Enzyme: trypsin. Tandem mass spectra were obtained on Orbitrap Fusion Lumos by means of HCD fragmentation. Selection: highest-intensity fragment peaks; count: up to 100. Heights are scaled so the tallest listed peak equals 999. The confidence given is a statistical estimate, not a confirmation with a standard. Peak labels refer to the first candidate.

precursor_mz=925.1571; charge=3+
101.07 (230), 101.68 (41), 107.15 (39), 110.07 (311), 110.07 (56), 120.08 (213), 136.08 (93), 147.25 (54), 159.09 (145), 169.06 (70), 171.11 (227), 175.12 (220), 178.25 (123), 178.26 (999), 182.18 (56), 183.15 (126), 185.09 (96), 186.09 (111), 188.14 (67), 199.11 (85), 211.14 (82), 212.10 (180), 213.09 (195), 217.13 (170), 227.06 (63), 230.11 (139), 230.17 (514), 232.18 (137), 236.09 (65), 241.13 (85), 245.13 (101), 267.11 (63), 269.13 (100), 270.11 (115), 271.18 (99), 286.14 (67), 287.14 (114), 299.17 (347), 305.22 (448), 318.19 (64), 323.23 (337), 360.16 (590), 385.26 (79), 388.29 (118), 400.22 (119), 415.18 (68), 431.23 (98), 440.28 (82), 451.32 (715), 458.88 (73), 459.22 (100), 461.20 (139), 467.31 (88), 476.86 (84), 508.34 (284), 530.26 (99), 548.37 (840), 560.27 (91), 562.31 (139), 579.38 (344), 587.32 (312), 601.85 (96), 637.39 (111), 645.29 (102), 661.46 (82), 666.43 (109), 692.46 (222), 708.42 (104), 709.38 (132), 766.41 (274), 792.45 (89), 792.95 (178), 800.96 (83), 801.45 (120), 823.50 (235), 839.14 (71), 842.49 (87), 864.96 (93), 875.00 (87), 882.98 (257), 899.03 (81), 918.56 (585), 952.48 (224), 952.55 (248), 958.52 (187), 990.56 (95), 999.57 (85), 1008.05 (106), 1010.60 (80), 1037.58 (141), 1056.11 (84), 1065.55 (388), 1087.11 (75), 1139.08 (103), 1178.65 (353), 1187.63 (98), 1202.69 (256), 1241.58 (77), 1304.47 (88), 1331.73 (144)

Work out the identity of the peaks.
y1 = 451.32 | y2 = 579.38 | y3 = 692.46 | y4 = 823.50 | y5 = 952.55 | y7 = 1202.69 | y7++ = 601.85 | y8 = 1331.73 | y11++ = 800.96 | y14++ = 958.52 | y15++ = 1008.05 | y16++ = 1065.55 | y17++ = 1139.08 | y18++ = 1187.63 | b2 = 171.11 | b3 = 299.17 | b4 = 400.22 | y11-NH3++ = 792.45 | a3 = 271.18 | int. GQT-H2O = 269.13 | int. DVA = 286.14 | int. GQT = 287.14 | int. PFD = 360.16 | int. VADE = 415.18 | int. PFDV = 459.22 | int. TPFD = 461.20 | int. PFDVA = 530.26 | int. PFDVAD = 645.29 | imm. Q = 101.07 | imm. H = 110.07 | imm. F = 120.08 | intact tag = 305.22 | y11++ isotope = 801.45

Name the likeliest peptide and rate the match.
LGQTPFDVADEGLVEHLEMLQK[TMTpro]
Chance of being right: 0.99